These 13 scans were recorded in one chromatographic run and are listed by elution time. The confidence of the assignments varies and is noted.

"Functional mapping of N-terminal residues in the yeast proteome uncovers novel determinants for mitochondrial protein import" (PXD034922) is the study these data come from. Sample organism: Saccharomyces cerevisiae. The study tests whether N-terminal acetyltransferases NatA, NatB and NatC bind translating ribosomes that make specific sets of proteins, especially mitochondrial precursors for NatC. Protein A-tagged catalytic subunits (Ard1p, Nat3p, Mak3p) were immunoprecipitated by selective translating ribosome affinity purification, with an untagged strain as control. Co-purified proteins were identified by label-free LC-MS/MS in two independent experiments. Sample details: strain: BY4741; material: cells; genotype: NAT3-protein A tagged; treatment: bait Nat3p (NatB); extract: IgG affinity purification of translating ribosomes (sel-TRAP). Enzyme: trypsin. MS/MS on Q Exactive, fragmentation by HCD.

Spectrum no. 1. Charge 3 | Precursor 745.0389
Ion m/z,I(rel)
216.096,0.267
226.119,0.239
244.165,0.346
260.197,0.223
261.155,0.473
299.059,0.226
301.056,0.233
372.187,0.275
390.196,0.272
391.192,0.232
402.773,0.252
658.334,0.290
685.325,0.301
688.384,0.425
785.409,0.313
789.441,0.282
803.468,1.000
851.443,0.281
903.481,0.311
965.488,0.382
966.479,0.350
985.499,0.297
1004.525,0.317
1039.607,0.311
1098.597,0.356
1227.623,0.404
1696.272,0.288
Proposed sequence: KIQNFGYNFDTNTADELIK via the M+2 peak, 90%
Peak assignments: {"260.197": "y2", "688.384": "b6", "789.441": "y7", "851.443": "b7", "903.481": "y8", "965.488": "b8", "1004.525": "y9"}

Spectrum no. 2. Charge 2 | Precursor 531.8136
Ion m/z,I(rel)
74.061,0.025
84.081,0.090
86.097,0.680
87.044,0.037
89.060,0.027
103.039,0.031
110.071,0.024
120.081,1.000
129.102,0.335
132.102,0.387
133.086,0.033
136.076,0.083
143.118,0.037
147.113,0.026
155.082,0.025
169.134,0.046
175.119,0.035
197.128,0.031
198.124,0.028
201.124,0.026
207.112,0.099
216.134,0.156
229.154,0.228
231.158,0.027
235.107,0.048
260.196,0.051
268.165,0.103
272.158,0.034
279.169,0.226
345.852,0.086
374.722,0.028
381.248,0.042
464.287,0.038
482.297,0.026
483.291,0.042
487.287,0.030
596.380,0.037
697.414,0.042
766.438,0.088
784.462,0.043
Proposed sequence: SKPVALTSFL, 99%
Peak assignments: {"74.061": "immonium T", "84.081": "immonium K-NH3", "86.097": "immonium L/I", "120.081": "immonium F", "132.102": "y1", "169.134": "int PV-CO", "197.128": "int PV", "198.124": "b2-H2O", "207.112": "int SF-CO", "216.134": "b2", "235.107": "int SF", "268.165": "int PVA", "279.169": "y2", "381.248": "int PVAL", "482.297": "int PVALT", "483.291": "b5", "596.380": "b6", "697.414": "b7", "766.438": "b8-H2O", "784.462": "b8"}

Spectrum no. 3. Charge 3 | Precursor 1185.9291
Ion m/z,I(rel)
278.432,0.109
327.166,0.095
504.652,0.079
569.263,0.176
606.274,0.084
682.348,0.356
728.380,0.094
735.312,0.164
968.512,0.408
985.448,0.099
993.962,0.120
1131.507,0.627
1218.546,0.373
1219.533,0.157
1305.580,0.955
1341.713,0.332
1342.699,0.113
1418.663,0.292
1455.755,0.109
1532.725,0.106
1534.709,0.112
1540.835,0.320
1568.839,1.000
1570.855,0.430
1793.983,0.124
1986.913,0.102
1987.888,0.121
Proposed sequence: NILEQVDRPLYNLPQTGANISSPAEVEENSEK via the M+1 peak, 90%
Peak assignments: {"327.166": "int PQT", "569.263": "int PQTGAN", "606.274": "y5", "728.380": "b12++", "735.312": "y6", "968.512": "b8", "985.448": "y19-NH3++", "993.962": "y19++", "1131.507": "y10", "1218.546": "y11", "1305.580": "y12", "1341.713": "b11", "1418.663": "y13", "1455.755": "b12", "1540.835": "a13", "1568.839": "b13", "1986.913": "y19"}

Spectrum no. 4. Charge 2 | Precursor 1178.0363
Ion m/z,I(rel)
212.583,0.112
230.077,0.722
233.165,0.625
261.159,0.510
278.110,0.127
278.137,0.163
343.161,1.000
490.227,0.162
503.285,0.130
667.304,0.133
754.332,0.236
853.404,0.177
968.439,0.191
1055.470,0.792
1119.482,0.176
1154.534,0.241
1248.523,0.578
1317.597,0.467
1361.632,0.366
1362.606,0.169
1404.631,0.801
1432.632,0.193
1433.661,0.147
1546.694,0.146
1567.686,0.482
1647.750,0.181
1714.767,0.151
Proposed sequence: FIIDSMTNAIEDEEENNLEK via the M+1 peak, 90%
Peak assignments: {"233.165": "a2", "261.159": "b2", "503.285": "y4", "1119.482": "y9", "1248.523": "y10", "1361.632": "y11", "1432.632": "y12", "1546.694": "y13", "1647.750": "y14"}

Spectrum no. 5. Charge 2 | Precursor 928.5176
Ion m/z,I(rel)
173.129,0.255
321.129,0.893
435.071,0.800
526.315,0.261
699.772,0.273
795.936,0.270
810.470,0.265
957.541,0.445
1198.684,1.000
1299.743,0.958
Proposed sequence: SLENLTGALFQRPPLIS, 90%
Peak assignments: {"173.129": "a2", "526.315": "y5", "810.470": "y7", "957.541": "y8", "1198.684": "y11", "1299.743": "y12"}

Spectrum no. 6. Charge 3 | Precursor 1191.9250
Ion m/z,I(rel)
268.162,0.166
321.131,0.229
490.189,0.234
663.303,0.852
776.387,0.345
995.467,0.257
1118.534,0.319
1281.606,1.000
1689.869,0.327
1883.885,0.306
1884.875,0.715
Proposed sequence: LPGLSIDKPNVYSFGTPYNDIYNDLLSQSADR via the M+1 peak, 60%
Peak assignments: {"268.162": "b3", "490.189": "int PYND", "663.303": "y6", "776.387": "y7", "1118.534": "y10", "1281.606": "y11", "1689.869": "b16", "1883.885": "y16", "1884.875": "y16 M+1"}

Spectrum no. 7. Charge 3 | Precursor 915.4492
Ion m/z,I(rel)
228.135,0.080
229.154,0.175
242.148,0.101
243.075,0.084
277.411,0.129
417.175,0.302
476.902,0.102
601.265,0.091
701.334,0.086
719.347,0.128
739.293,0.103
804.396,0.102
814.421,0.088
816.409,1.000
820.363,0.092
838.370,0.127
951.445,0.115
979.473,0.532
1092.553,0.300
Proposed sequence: YTMEDVVLPSPGFDVLYPSNEELK via the M+2 peak, 90%
Peak assignments: {"417.175": "int PGFD", "701.334": "y6-H2O", "719.347": "y6", "739.293": "b6", "804.396": "y14++", "816.409": "y7", "820.363": "b7-H2O", "838.370": "b7", "951.445": "b8", "979.473": "y8", "1092.553": "y9"}

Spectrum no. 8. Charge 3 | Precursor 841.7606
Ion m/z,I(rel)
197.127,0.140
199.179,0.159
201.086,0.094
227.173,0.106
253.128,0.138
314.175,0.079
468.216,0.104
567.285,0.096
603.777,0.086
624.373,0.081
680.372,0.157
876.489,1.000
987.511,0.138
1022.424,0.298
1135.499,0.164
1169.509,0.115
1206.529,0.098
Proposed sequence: LISDYDADELAEALQPVIVNTPH, 90%
Peak assignments: {"197.127": "int PV", "199.179": "a2", "201.086": "int AE", "227.173": "b2", "253.128": "y2", "468.216": "y4", "567.285": "y5", "680.372": "y6", "876.489": "y8", "987.511": "y9-NH3", "1022.424": "b9", "1135.499": "b10"}

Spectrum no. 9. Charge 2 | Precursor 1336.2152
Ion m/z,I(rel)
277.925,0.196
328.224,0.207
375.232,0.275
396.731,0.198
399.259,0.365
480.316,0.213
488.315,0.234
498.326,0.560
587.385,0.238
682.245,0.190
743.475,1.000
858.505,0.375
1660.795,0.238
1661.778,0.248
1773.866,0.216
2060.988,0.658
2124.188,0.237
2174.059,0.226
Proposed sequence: TLLAVIGETIDEDDSQIN(+0.98)GVVLSIR, 90%
Peak assignments: {"328.224": "b3", "375.232": "y3", "399.259": "b4", "480.316": "b5-H2O", "488.315": "y4", "498.326": "b5", "587.385": "y5", "743.475": "y7", "858.505": "y8", "1660.795": "y15", "1773.866": "y16", "2060.988": "y19", "2174.059": "y20"}

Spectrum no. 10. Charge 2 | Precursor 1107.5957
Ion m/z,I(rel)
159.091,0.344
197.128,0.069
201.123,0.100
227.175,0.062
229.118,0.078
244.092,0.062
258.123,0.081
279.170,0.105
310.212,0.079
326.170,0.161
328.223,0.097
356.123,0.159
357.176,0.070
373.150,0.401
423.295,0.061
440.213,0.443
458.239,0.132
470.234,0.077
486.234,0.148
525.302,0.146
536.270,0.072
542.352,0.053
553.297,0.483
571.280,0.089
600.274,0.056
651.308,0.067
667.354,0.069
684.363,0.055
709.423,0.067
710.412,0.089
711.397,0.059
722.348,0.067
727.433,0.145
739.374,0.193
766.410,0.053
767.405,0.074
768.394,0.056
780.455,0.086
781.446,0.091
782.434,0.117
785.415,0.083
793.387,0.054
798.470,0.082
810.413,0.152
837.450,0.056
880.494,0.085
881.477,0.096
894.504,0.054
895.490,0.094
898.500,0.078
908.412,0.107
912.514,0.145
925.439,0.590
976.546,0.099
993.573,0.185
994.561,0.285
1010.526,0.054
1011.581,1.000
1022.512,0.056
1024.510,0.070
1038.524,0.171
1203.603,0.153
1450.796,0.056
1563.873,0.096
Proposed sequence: LLTLTNAANVPVENIWADIF, 99%
Peak assignments: {"159.091": "immonium W", "227.175": "b2", "279.170": "y2", "310.212": "b3-H2O", "326.170": "int PVE", "328.223": "b3", "357.176": "int ENI", "373.150": "int WAD", "423.295": "b4-H2O", "440.213": "int PVEN", "486.234": "int IWAD", "542.352": "b5", "553.297": "int PVENI", "651.308": "y5", "709.423": "b7-H2O", "710.412": "b7-NH3", "727.433": "b7", "739.374": "int PVENIW", "780.455": "b8-H2O", "781.446": "b8-NH3", "798.470": "b8", "894.504": "b9-H2O", "895.490": "b9-NH3", "912.514": "b9", "993.573": "b10-H2O", "994.561": "b10-NH3", "1011.581": "b10", "1203.603": "y10", "1450.796": "b14", "1563.873": "b15"}

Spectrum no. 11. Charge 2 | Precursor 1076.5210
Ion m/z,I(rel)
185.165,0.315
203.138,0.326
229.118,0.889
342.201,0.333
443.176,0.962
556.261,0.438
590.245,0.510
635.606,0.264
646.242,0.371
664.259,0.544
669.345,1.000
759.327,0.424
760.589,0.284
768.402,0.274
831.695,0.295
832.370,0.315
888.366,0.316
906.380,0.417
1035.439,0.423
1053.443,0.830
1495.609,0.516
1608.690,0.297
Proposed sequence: DFDGTGALEFPSEEILVEAL, 90%
Peak assignments: {"203.138": "y2", "229.118": "int VE", "342.201": "int LVE", "443.176": "int PSEE", "556.261": "int PSEEI", "646.242": "b7-H2O", "664.259": "b7", "669.345": "int PSEEIL", "759.327": "b8-H2O", "888.366": "b9-H2O", "906.380": "b9", "1035.439": "b10-H2O", "1053.443": "b10", "1495.609": "b14", "1608.690": "b15"}

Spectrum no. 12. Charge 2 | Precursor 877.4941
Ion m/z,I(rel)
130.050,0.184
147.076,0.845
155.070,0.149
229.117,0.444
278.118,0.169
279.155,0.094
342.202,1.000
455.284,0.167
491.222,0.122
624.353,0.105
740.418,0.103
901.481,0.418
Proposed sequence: DLLLLDVAPLSLGVGMQ, 90%
Peak assignments: {"130.050": "y1-NH3", "147.076": "y1", "229.117": "b2", "278.118": "y2", "342.202": "b3", "455.284": "b4", "491.222": "y5", "901.481": "y9"}

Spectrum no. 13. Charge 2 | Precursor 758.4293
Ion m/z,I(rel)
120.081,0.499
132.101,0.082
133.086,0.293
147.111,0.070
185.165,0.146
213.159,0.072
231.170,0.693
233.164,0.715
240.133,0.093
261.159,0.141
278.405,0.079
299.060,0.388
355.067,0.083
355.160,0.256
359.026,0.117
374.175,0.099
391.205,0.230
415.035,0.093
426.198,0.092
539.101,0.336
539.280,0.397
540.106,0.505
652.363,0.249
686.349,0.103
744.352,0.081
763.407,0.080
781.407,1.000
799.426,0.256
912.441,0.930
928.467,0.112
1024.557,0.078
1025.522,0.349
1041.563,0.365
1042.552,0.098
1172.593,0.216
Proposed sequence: FLPAADALLEMIVL, 99%
Peak assignments: {"120.081": "immonium F", "132.101": "y1", "213.159": "y2-H2O", "231.170": "y2", "233.164": "a2", "240.133": "int PAA", "261.159": "b2", "355.160": "int PAAD", "374.175": "int LEM", "426.198": "int PAADA", "539.280": "int PAADAL", "686.349": "b7", "799.426": "b8", "1041.563": "b10", "1172.593": "b11"}